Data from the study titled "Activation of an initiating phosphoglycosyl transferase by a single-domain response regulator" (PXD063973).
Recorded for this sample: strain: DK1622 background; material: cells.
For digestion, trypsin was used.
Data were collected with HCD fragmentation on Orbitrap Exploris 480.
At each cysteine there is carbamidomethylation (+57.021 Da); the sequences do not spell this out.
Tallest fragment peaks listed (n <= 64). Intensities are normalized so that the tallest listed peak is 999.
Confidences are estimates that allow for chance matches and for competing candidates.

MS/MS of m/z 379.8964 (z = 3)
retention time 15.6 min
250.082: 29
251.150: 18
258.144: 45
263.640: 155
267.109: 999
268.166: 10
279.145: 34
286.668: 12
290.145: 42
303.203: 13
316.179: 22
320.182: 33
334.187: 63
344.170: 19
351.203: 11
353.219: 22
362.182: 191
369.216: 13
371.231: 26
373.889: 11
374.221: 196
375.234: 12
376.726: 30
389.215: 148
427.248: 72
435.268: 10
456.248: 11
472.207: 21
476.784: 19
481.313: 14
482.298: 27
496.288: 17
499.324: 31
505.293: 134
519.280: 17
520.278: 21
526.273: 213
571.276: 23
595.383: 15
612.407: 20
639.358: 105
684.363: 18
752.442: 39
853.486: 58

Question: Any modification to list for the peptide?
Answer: No.

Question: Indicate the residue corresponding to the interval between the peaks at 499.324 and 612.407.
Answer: Difference 113.083, in line with leucine or isoleucine (L/I) (residue mass 113.084).

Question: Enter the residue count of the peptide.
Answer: 10 amino acid residues.

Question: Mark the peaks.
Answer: 290.145 [y2 +DR]; 389.215 [y3 +V]; 526.273 [y4 +H]; 263.640 [y4 2+]; 639.358 [y5 +L]; 320.182 [y5 2+]; 752.442 [y6 +L]; 376.726 [y6 2+]; 853.486 [y7 +T]; 427.248 [y7 2+]; 476.784 [y8 2+ +V]; 505.293 [y9 2+ +G]; 499.324 [b5]; 612.407 [b6 +L]; 375.234 [b7 2+ +H]; 496.288 [y9-H2O 2+]; 268.166 [b3-NH3]; 369.216 [b4-NH3]; 481.313 [b5-H2O]; 482.298 [b5-NH3]; 595.383 [b6-NH3]; 373.889 [prec-H2O 3+]; 374.221 [prec-NH3 3+]; 251.150 [internal-LH]; 258.144 [internal-GVT]; 371.231 [internal-GVTL]

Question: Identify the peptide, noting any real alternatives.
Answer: KGVTLLHVDR
ID confidence: 99%
Alternatives: -

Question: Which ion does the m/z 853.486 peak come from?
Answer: The peak at m/z 853.486 belongs to y7, i.e. the last 7 residues (TLLHVDR), charge 1+.